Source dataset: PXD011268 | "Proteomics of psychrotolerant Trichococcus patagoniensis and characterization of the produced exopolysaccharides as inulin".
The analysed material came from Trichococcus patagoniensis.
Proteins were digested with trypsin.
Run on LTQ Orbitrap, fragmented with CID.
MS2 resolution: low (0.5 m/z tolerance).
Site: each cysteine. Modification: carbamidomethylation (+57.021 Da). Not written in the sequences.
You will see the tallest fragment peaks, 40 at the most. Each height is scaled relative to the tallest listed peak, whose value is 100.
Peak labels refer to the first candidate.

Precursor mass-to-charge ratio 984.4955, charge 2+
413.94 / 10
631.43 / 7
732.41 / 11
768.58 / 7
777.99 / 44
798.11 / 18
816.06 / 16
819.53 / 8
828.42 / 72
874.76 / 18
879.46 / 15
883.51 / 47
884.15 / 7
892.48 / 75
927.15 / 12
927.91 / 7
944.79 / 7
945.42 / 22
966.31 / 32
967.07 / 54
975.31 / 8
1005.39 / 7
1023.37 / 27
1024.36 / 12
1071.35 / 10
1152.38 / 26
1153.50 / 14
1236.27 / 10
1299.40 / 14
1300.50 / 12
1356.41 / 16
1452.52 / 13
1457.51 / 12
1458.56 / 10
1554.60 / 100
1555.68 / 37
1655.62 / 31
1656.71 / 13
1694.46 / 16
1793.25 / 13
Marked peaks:
631.43,y5
732.41,y6
879.46,y7
966.31,y8
1023.37,y9
1152.38,y10
1299.40,y11
1356.41,y12
1457.51,y13
1554.60,y14
777.99,y14^2
1655.62,y15
828.42,y15^2
892.48,y16^2
413.94,b4
945.42,b9
1452.52,b14
1005.39,y9-18
768.58,y14-18^2
883.51,y16-18^2
798.11,b8-18
1071.35,b11-18
975.31,precursor-18^2
1024.36,y9 13C
1153.50,y10 13C
1300.50,y11 13C
1458.56,y13 13C
1555.68,y14 13C
1656.71,y15 13C
Match: AIQTPTGFEGSFTDEIVR, probability 99%
Intensity explained: 81% | Backbone bonds with an ion: 13 of 17 | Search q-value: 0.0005 | Source protein: Nucleotide-binding universal stress UspA family protein (C8U37_101166, A0A2T5IR85) | Species: Trichococcus patagoniensis | Precursor neutral mass: 1966.976 Da | Residues the ladder does not order: A1-I2, E15-R18